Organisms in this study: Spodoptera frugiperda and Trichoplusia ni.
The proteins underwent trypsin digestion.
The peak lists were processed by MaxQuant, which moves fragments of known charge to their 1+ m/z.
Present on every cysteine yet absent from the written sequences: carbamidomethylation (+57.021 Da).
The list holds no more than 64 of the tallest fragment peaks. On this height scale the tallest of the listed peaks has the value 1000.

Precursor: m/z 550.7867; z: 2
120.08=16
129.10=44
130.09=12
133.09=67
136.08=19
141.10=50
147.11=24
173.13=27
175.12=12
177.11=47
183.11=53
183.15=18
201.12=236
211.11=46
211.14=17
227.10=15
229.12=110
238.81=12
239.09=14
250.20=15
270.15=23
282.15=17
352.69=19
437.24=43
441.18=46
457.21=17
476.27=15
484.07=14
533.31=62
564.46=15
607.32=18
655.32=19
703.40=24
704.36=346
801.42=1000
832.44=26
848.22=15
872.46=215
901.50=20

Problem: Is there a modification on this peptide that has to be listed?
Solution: No, nothing to report.

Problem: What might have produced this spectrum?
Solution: EVAPPMDLTK
How sure: 99%

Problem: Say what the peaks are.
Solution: [(129.10, "y1-H2O"), (130.09, "y1-NH3"), (147.11, "y1"), (201.12, "a2"), (211.11, "b2-H2O"), (229.12, "b2"), (282.15, "b3-H2O"), (352.69, "y6^2+"), (441.18, "PPMD internal"), (457.21, "PMDL internal"), (476.27, "y4"), (704.36, "y6"), (801.42, "y7"), (872.46, "y8")]

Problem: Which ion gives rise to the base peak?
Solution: Ion: y7. m/z: 801.42. Corresponds to the last 7 residues (PPMDLTK), charge 1+.